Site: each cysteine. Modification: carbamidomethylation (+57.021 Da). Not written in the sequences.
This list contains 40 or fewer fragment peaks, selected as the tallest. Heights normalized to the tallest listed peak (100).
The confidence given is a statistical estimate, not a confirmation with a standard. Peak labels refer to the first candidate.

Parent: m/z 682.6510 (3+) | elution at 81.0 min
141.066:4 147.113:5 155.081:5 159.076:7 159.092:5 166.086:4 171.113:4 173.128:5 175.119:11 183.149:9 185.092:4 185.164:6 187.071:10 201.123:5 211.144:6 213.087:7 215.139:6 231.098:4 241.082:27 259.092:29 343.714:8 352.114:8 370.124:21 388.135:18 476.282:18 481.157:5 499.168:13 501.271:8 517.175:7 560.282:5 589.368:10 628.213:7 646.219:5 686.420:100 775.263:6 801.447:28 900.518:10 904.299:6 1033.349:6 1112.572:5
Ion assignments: [(175.12, "y1"), (476.28, "y4"), (589.37, "y5"), (686.42, "y6"), (343.71, "y6(2+)"), (801.45, "y7"), (900.52, "y8"), (259.09, "b2"), (388.14, "b3"), (517.18, "b4"), (646.22, "b5"), (775.26, "b6"), (904.30, "b7"), (1033.35, "b8"), (241.08, "b2-H2O"), (370.12, "b3-H2O"), (499.17, "b4-H2O"), (628.21, "b5-H2O"), (231.10, "a2"), (173.13, "internal TV-CO"), (183.15, "internal PL-CO"), (185.09, "internal DP-CO"), (201.12, "internal TV"), (211.14, "internal PL"), (213.09, "internal DP"), (215.14, "internal LT")]
Plausible peptides:
  EEEEEEEELVDPLTTVR (very strong, 99%)
Modified residues: none
Elemental formula: C85H136N20O38
Theoretical neutral mass: 2044.9324 Da
Mass error: -0.6 ppm
Intensity explained: 83%
Backbone bonds with an ion: 13 of 16
Source protein: Ubiquinol-cytochrome c reductase hinge protein (UQCRH, A0A9L0T1L1)
Residues: 18-34
Species: Equus caballus
Stretches of unproven order: T14-V16

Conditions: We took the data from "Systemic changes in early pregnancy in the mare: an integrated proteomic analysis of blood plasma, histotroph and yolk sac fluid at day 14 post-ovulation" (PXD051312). The biological source of the sample is Equus caballus. The peptides come from proteins digested with trypsin. Frag. method: HCD.